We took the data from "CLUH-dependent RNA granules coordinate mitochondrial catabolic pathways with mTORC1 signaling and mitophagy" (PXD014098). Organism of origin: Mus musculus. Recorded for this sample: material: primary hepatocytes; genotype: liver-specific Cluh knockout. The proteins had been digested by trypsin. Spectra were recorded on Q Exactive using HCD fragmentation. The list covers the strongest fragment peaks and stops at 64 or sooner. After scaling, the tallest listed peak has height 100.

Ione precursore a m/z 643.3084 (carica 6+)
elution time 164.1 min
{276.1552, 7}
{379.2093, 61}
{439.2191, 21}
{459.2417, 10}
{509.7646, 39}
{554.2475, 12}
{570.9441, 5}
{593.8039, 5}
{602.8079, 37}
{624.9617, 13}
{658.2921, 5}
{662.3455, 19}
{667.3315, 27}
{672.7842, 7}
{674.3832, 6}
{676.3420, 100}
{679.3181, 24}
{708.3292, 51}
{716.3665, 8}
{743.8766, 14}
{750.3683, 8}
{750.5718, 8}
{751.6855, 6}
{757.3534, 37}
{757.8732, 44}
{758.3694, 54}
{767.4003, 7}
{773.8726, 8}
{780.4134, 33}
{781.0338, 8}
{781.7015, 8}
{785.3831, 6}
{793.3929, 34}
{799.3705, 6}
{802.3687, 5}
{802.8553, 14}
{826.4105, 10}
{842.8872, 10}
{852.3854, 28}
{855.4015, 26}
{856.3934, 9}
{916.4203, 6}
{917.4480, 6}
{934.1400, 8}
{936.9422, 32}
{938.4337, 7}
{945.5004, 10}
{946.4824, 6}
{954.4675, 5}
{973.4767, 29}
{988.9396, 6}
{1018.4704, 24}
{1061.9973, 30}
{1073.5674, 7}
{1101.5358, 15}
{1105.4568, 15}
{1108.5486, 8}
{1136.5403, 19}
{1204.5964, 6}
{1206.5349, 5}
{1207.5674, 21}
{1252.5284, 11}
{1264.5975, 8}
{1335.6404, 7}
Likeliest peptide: LHQPEEVRGSAFYAFSYYYDRAADTHLIDYEK
Certainty: confident
Modified residues: none; Share of listed intensity explained: 64%; Cleavages seen: 17 of 31; Protein match: Ectonucleoside triphosphate diphosphohydrolase 5 (Entpd5, Q9WUZ9); Protein's organism: Mus musculus; Measured neutral mass: 3853.807 Da
Interpreted peaks: 276.1552 -> y2; 439.2191 -> y3; 554.2475 -> y4; 667.3315 -> y5; 780.4134 -> y6; 459.2417 -> y7++; 509.7646 -> y8++; 716.3665 -> y12++; 773.8726 -> y13++; 936.9422 -> y15++; 624.9617 -> y15+++; 1018.4704 -> y16++; 679.3181 -> y16+++; 1061.9973 -> y17++; 708.3292 -> y17+++; 757.3534 -> y18+++; 781.0338 -> y19+++; 379.2093 -> b3; 1204.5964 -> b11; 602.8079 -> b11++; 676.3420 -> b12++; 757.8732 -> b13++; 793.3929 -> b14++; 593.8039 -> b11-H2O++; 758.3694 -> b13++ M+1